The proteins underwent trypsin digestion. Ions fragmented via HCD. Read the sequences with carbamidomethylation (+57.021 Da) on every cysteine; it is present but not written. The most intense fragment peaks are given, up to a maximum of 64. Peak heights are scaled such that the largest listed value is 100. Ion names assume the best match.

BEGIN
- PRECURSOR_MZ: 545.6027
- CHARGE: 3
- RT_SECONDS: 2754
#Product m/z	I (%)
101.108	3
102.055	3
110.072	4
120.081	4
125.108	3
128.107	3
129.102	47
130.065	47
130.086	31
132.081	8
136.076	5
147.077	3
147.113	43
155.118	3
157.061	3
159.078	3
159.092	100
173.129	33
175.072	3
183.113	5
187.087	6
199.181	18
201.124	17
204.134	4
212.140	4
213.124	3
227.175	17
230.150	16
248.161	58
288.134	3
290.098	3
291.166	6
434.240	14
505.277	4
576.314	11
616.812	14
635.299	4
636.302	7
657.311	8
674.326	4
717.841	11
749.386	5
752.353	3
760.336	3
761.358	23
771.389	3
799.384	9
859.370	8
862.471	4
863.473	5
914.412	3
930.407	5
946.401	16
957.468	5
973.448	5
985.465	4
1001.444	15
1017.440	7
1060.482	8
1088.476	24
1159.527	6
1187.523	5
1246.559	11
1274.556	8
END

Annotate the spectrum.
147.113 → y(1) +K
248.161 → y(2) +T
434.240 → y(3) +W
505.277 → y(4) +A
576.314 → y(5) +A
616.812 → y(10)(2+)
674.326 → y(11)(2+) +D
717.841 → y(12)(2+) +S
761.358 → y(13)(2+) +S
201.124 → b(2) +IS
129.102 → y(1)-18
130.086 → y(1)-17
230.150 → y(2)-18
752.353 → y(13)-18(2+)
183.113 → b(2)-18
173.129 → a(2)
147.077 → int(SS-28)
157.061 → int(SS-18)
175.072 → int(SS)
288.134 → int(WT)
290.098 → int(SSD)
101.108 → immonium K
159.092 → immonium W

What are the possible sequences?
ISSDWQRADAAWTK, probability 99%

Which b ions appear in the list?
b2.

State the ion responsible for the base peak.
m/z 159.092 is labelled immonium W, which refers to the immonium ion of tryptophan.